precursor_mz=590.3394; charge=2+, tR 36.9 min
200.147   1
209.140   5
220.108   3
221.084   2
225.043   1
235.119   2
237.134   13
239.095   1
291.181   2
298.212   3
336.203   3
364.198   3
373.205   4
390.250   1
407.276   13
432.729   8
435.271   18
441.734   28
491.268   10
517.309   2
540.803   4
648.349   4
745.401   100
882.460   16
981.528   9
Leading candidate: VVVHPMTALGR
Estimated confidence: 99%
Other contenders: none close
Formula: C52H90N16O13S
Error: +4.1 ppm
Intensity explained: 95%
Cleavages seen: 6 of 10
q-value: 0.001
Peak identities: y5 at 517.309, y6 at 648.349, y7 at 745.401, y7^2+ at 373.205, y8 at 882.460, y8^2+ at 441.734, y9 at 981.528, y9^2+ at 491.268, y10^2+ at 540.803, b3 at 298.212, b4 at 435.271, y7-H2O^2+ at 364.198, y8-H2O^2+ at 432.729, a4 at 407.276, int. VH-CO at 209.140, int. HP at 235.119, int. VH at 237.134, int. VVH at 336.203

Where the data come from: Protease: trypsin. For these measurements the instrument was Orbitrap Exploris 480 and fragmentation was done by HCD.